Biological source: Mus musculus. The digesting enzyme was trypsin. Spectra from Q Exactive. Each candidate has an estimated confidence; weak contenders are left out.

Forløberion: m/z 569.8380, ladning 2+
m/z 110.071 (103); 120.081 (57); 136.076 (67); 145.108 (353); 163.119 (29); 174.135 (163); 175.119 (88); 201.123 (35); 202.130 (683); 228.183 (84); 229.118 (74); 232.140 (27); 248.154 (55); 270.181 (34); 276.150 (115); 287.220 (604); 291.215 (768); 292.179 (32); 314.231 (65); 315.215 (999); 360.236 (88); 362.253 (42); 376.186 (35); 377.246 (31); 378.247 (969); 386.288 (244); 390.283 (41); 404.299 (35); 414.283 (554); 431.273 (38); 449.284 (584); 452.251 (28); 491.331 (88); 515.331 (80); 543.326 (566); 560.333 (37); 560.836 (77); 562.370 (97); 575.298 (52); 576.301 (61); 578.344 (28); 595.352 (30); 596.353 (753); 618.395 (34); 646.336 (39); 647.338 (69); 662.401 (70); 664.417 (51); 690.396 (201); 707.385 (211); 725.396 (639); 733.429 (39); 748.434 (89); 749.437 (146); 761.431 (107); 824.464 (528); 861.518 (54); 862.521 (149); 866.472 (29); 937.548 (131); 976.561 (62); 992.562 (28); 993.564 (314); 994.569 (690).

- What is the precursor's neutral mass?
  Applying (m/z − 1.00728) × 2 yields 1137.661 Da.

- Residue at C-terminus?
  K, lysine.

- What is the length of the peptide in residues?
  8 residues long.

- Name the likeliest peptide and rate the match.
  - [+144.1021]-GIVEFASK[+144.1021]: 99%

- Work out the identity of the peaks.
  120.081	immonium F
145.108	tag ion
174.135	a1
201.123	internal VE-28
202.130	b1
229.118	internal VE
287.220	a2
291.215	y1
315.215	b2
360.236	y2-18
376.186	internal VEF
378.247	y2
386.288	a3
414.283	b3
431.273	y3-18
449.284	y3
515.331	a4
543.326	b4
560.836	p-18^2
578.344	y4-18
596.353	y4
662.401	a5
690.396	b5
707.385	y5-18
725.396	y5
761.431	b6
824.464	y6
937.548	y7

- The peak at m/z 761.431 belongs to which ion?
  m/z 761.431: b6, the first 6 residues (GIVEFA), charge 1+.